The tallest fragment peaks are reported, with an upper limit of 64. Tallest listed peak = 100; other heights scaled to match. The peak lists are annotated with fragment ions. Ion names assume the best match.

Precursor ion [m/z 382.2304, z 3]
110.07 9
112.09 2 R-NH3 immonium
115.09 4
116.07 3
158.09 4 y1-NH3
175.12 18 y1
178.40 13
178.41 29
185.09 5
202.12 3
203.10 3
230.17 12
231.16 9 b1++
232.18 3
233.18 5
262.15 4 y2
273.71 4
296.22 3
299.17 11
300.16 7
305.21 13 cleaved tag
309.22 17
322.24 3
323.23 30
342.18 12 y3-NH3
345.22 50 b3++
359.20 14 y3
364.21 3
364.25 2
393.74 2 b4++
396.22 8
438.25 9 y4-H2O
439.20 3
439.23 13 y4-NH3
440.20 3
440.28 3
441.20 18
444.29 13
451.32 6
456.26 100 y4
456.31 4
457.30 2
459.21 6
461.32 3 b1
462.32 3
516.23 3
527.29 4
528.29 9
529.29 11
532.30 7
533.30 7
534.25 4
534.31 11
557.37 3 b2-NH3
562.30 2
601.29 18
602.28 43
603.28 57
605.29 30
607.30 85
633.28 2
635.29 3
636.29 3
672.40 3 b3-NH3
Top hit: [+304.2071]-RLDPPSR
Confidence in the match: confident
Elemental formula: C43[13C]7H86N14[15N]2O14
Calculated mass: 1143.6685 Da
Precursor mass error: +0.8 ppm
Backbone bonds with an ion: 5 of 6
From protein: Cell division cycle and apoptosis regulator protein 1 (CCAR1, Q8IX12)
Residues: 294-300
Measured neutral mass: 1143.669 Da
Residues whose order the peaks leave open: L2-D3

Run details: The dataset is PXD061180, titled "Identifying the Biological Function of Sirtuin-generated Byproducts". The sample derives from Homo sapiens. The sample: strain: HCT116; material: cell lysate; extract: soluble fraction after 48-58 °C heat gradient; multiplexed treatments: water control, O-acetyl-ADP-ribose, ADP-ribose, nicotinamide, NAD, AMP (1 mM each). The proteins were cleaved with trypsin. Measured on Orbitrap Fusion Lumos (HCD).